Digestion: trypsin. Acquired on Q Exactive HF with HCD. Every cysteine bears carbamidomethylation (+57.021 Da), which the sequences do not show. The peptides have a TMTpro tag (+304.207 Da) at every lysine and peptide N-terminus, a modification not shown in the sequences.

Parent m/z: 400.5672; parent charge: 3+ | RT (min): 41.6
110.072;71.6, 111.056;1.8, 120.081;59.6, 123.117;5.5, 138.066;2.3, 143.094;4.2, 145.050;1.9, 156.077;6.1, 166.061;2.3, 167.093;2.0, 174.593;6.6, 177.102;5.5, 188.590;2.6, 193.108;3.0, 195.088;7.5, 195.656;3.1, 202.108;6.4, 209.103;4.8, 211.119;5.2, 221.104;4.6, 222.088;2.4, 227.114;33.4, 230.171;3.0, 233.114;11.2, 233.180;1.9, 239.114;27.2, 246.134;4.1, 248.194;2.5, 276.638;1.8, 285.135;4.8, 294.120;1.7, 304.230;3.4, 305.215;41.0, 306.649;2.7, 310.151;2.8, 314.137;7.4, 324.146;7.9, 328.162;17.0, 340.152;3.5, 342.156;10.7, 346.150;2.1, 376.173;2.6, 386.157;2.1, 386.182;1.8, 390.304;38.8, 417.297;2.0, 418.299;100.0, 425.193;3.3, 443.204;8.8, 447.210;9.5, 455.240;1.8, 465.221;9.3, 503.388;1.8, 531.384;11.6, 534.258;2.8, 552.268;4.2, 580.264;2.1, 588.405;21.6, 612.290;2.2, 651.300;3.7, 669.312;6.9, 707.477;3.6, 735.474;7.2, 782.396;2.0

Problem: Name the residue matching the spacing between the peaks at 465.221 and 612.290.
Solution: Peak-to-peak difference 147.069; matches phenylalanine (F), residue mass 147.068.

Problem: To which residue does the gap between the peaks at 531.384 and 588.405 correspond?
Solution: The residue mass of glycine (G) is 57.021, which matches the gap of 57.021.

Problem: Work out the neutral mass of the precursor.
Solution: 1198.680 Da [(m/z − 1.00728) × 3].

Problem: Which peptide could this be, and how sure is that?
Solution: LLGFHTHA
Estimated confidence: secure, 99%

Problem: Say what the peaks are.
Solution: 418.299 (b1), 110.072 (imm H), 120.081 (imm F), 305.215 (whole tag), 390.304 (a1), 227.114 (y2), 239.114 (int. HT), 588.405 (b3), 328.162 (y3), 531.384 (b2), 233.114 (y4^2), 342.156 (int. GFH), 447.210 (y4-H2O), 465.221 (y4), 443.204 (int. GFHT), 735.474 (b4), 669.312 (y6), 211.119 (int. HT-CO), 209.103 (y2-H2O), 285.135 (int. FH), 221.104 (int. HT-H2O), 651.300 (y6-H2O), 707.477 (a4), 310.151 (y3-H2O), 306.649 (y5^2), 376.173 (int. HTH), 612.290 (y5), 782.396 (y7), 503.388 (a2), 386.182 (int. FHT), 455.240 (int. LGFH)

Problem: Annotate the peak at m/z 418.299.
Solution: The signal at m/z 418.299 corresponds to b1, namely the first residue (L), charge 1+.

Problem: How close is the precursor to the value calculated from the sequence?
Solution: Error +1.2 ppm vs. calculated m/z 400.5667.

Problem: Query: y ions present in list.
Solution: y2, y3, y4, y5, y6 and y7.

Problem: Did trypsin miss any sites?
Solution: The peptide contains none.